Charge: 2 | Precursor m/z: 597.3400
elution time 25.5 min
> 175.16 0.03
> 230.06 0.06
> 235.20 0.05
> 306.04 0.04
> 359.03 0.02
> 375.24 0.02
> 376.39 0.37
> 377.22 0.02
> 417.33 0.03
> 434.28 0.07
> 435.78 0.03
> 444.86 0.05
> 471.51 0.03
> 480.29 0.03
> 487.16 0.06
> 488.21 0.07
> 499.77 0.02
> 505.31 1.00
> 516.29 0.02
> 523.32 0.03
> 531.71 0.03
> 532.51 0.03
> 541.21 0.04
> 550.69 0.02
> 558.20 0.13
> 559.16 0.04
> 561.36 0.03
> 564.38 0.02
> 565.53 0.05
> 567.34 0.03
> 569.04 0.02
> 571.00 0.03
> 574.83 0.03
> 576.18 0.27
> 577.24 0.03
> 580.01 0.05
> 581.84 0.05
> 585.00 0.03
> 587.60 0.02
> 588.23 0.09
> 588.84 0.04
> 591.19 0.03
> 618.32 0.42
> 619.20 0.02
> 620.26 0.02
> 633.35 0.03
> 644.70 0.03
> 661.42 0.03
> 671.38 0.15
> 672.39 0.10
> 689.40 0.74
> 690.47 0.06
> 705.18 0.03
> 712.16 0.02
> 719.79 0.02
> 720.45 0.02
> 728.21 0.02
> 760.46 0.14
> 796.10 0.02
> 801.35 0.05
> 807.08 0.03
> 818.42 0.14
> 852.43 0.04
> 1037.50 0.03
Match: SFAQAAIEK[+229.1629]
Confidence in the match: 0.99
Calculated monoisotopic mass: 1192.6655 Da
Explained intensity: 72%
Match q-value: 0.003
Protein: Isoleucine--tRNA ligase, mitochondrial (Iars2, Q8BIJ6)
Residues: 186-194
Protein's organism: Mus musculus
Measured neutral mass: 1192.665 Da
Order not shown by the fragments: S1-F2, I7-E8
Peaks accounted for: 235.20 is b2 | 306.04 is b3 | 376.39 is y1 | 377.22 is y1 M+1 | 417.33 is b4-NH3 | 434.28 is b4 | 505.31 is y2 or b5 | 558.20 is b6-H2O | 576.18 is b6 | 577.24 is b6 M+1 | 588.23 is prec-H2O++ | 618.32 is y3 | 619.20 is y3 M+1 | 671.38 is b7-H2O or y4-H2O | 689.40 is y4 | 690.47 is y4 M+1 | 760.46 is y5 | 801.35 is b8-NH3 | 818.42 is b8

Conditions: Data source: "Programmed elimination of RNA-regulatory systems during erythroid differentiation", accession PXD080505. Species listed for the study: Homo sapiens and Mus musculus. The sample: material: sorted blood reticulocytes; method: TMT multiplexed, SPS-MS3 with FAIMS; fraction: BPRP fraction 10. Protease for the digest: trypsin. Fragmentation was done with CID. Fragment m/z values are accurate only to about 0.5.